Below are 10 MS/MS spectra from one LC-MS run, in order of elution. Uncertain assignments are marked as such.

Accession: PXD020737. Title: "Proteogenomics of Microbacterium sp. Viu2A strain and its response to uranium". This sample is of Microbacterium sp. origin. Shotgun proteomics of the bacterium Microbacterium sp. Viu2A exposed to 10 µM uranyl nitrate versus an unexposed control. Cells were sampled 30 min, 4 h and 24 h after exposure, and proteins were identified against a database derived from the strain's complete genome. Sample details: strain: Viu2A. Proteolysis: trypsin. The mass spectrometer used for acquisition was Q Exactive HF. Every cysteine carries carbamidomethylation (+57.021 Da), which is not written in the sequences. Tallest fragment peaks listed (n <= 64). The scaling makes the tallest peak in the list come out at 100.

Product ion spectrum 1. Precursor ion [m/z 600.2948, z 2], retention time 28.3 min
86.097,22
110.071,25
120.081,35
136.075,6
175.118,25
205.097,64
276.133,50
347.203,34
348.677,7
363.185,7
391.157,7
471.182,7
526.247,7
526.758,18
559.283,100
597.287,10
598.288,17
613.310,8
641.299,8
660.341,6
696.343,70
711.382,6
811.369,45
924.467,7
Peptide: FGAIDHPDTAR
Estimated confidence: confident
Precursor error: +1.6 ppm
Cleavages seen: 8 of 10
Measured neutral mass: 1198.575 Da
Peak identities:
86.097,22 (imm(L/I))
110.071,25 (imm(H))
120.081,35 (imm(F))
136.075,6 (unassigned)
175.118,25 (y_1)
205.097,64 (b_2)
276.133,50 (b_3)
347.203,34 (y_3)
348.677,7 (y_6(2+))
363.185,7 (unassigned)
391.157,7 (unassigned)
471.182,7 (unassigned)
526.247,7 (unassigned)
526.758,18 (y_10(2+))
559.283,100 (y_5)
597.287,10 (unassigned)
598.288,17 (unassigned)
613.310,8 (a_6)
641.299,8 (b_6)
660.341,6 (unassigned)
696.343,70 (y_6)
711.382,6 (unassigned)
811.369,45 (y_7)
924.467,7 (y_8)

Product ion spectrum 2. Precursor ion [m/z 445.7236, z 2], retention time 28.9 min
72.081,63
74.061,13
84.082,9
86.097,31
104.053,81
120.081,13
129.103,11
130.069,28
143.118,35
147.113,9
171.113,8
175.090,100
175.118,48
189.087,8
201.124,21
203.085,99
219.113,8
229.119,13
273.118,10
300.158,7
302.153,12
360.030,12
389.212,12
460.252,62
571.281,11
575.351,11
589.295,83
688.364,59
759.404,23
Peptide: MAVEAVDR
Estimated confidence: confident
Precursor error: -0.1 ppm
Cleavages seen: 6 of 7
Measured neutral mass: 889.433 Da
Peak identities:
72.081,63 (imm(V))
74.061,13 (unassigned)
84.082,9 (unassigned)
86.097,31 (unassigned)
104.053,81 (imm(M))
120.081,13 (unassigned)
129.103,11 (unassigned)
130.069,28 (unassigned)
143.118,35 (internal AV-CO)
147.113,9 (unassigned)
171.113,8 (internal AV)
175.090,100 (a_2)
175.118,48 (y_1)
189.087,8 (unassigned)
201.124,21 (internal VE-CO)
203.085,99 (b_2)
219.113,8 (unassigned)
229.119,13 (internal VE)
273.118,10 (y_2-NH3)
300.158,7 (internal AVE)
302.153,12 (b_3)
360.030,12 (unassigned)
389.212,12 (y_3)
460.252,62 (y_4)
571.281,11 (y_5-H2O)
575.351,11 (unassigned)
589.295,83 (y_5)
688.364,59 (y_6)
759.404,23 (y_7)

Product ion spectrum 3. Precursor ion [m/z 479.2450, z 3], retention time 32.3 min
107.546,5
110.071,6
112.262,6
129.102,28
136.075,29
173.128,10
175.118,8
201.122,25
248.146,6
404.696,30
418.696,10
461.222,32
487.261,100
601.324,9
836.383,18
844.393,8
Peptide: DLCRGPHLPNTR
Estimated confidence: probable
Precursor error: -1.3 ppm
Cleavages seen: 3 of 11
Measured neutral mass: 1434.713 Da
Peak identities:
107.546,5 (unassigned)
110.071,6 (imm(H))
112.262,6 (unassigned)
129.102,28 (unassigned)
136.075,29 (unassigned)
173.128,10 (unassigned)
175.118,8 (y_1)
201.122,25 (a_2)
248.146,6 (unassigned)
404.696,30 (unassigned)
418.696,10 (b_7(2+))
461.222,32 (unassigned)
487.261,100 (y_4)
601.324,9 (unassigned)
836.383,18 (b_7)
844.393,8 (unassigned)

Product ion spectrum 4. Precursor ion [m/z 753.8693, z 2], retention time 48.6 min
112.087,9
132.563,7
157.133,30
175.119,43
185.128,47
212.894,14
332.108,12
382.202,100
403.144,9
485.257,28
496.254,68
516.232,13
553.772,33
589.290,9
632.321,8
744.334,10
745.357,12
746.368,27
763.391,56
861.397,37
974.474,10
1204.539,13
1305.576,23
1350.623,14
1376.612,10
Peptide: LATDDIDNFGNRR
Estimated confidence: probable
Precursor error: +1.2 ppm
Cleavages seen: 5 of 12
Measured neutral mass: 1505.724 Da
Peak identities:
112.087,9 (imm(R-NH3))
132.563,7 (unassigned)
157.133,30 (a_2)
175.119,43 (y_1)
185.128,47 (b_2)
212.894,14 (unassigned)
332.108,12 (internal TDD)
382.202,100 (y_6(2+))
403.144,9 (internal ATDD)
485.257,28 (y_4-NH3)
496.254,68 (y_8(2+))
516.232,13 (b_5)
553.772,33 (y_9(2+))
589.290,9 (unassigned)
632.321,8 (y_5-NH3)
744.334,10 (b_7)
745.357,12 (precursor-NH3(2+))
746.368,27 (y_6-NH3)
763.391,56 (y_6)
861.397,37 (y_7-NH3)
974.474,10 (y_8-NH3)
1204.539,13 (y_10-NH3)
1305.576,23 (y_11-NH3)
1350.623,14 (unassigned)
1376.612,10 (y_12-NH3)

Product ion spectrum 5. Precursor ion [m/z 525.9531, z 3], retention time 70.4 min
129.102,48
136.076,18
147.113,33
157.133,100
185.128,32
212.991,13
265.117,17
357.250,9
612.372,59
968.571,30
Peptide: ALEYMDLKPGTPLK
Estimated confidence: probable
Precursor error: -0.2 ppm
Cleavages seen: 5 of 13
Measured neutral mass: 1574.837 Da
Peak identities:
129.102,48 (y_1-H2O)
136.076,18 (imm(Y))
147.113,33 (y_1)
157.133,100 (a_2)
185.128,32 (b_2)
212.991,13 (unassigned)
265.117,17 (unassigned)
357.250,9 (y_3)
612.372,59 (y_6)
968.571,30 (y_9)

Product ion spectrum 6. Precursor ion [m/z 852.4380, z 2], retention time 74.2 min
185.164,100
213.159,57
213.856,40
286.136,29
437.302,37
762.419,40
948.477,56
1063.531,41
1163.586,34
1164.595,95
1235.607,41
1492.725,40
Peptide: IVADAATNADAAVAQFR
Estimated confidence: probable
Precursor error: -1.4 ppm
Cleavages seen: 4 of 16
Measured neutral mass: 1702.861 Da
Peak identities:
185.164,100 (a_2)
213.159,57 (b_2)
213.856,40 (unassigned)
286.136,29 (unassigned)
437.302,37 (unassigned)
762.419,40 (y_7)
948.477,56 (y_9)
1063.531,41 (unassigned)
1163.586,34 (y_11)
1164.595,95 (unassigned)
1235.607,41 (unassigned)
1492.725,40 (unassigned)

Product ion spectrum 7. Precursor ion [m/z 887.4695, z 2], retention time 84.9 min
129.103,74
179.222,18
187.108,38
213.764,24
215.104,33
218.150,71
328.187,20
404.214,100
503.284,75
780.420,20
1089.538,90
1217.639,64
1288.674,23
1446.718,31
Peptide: DVLGTAKDEAATVVGEAK
Estimated confidence: probable
Precursor error: +5.0 ppm
Cleavages seen: 8 of 17
Measured neutral mass: 1772.924 Da
Peak identities:
129.103,74 (y_1-H2O)
179.222,18 (unassigned)
187.108,38 (a_2)
213.764,24 (unassigned)
215.104,33 (b_2)
218.150,71 (y_2)
328.187,20 (b_3)
404.214,100 (y_4)
503.284,75 (y_5)
780.420,20 (y_16(2+))
1089.538,90 (y_11)
1217.639,64 (y_12)
1288.674,23 (y_13)
1446.718,31 (unassigned)

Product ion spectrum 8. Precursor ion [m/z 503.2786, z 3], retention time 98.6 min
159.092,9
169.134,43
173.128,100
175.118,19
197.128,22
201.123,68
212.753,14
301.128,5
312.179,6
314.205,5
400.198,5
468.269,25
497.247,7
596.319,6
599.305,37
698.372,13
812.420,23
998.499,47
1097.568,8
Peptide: SLLPVWNVMGVHR
Estimated confidence: confident
Precursor error: +0.7 ppm
Cleavages seen: 10 of 12
Measured neutral mass: 1506.814 Da
Peak identities:
159.092,9 (imm(W))
169.134,43 (internal PV-CO)
173.128,100 (a_2)
175.118,19 (y_1)
197.128,22 (internal PV)
201.123,68 (b_2)
212.753,14 (unassigned)
301.128,5 (internal WN)
312.179,6 (y_2)
314.205,5 (b_3)
400.198,5 (internal VWN)
468.269,25 (y_4)
497.247,7 (internal PVWN)
596.319,6 (internal PVWNV)
599.305,37 (y_5)
698.372,13 (y_6)
812.420,23 (y_7)
998.499,47 (y_8)
1097.568,8 (b_10)

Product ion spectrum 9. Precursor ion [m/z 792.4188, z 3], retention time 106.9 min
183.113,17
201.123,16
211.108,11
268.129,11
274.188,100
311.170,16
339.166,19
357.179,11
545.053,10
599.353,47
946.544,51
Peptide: EVGALTLLDACQSAPHLPLDVR
Estimated confidence: possible
Measured neutral mass: 2374.235 Da
Peak identities:
183.113,17 (unassigned)
201.123,16 (a_2)
211.108,11 (b_2-H2O)
268.129,11 (b_3-H2O)
274.188,100 (y_2)
311.170,16 (unassigned)
339.166,19 (b_4-H2O)
357.179,11 (b_4)
545.053,10 (unassigned)
599.353,47 (y_5)
946.544,51 (y_8)

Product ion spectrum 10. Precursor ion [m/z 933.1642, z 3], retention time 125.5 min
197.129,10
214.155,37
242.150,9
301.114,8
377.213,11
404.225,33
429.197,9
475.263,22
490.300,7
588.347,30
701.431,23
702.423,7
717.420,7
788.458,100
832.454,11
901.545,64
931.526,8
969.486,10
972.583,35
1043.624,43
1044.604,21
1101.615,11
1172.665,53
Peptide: QIAETKQADLNANDIEAAISIIAGTAR
Estimated confidence: probable
Precursor error: +3.2 ppm
Cleavages seen: 10 of 26
Measured neutral mass: 2796.471 Da
Peak identities:
197.129,10 (unassigned)
214.155,37 (a_2)
242.150,9 (b_2)
301.114,8 (internal AND)
377.213,11 (unassigned)
404.225,33 (y_4)
429.197,9 (internal DIEA)
475.263,22 (y_5)
490.300,7 (unassigned)
588.347,30 (y_6)
701.431,23 (y_7)
702.423,7 (unassigned)
717.420,7 (unassigned)
788.458,100 (y_8)
832.454,11 (unassigned)
901.545,64 (y_9)
931.526,8 (unassigned)
969.486,10 (unassigned)
972.583,35 (y_10)
1043.624,43 (y_11)
1044.604,21 (unassigned)
1101.615,11 (unassigned)
1172.665,53 (y_12)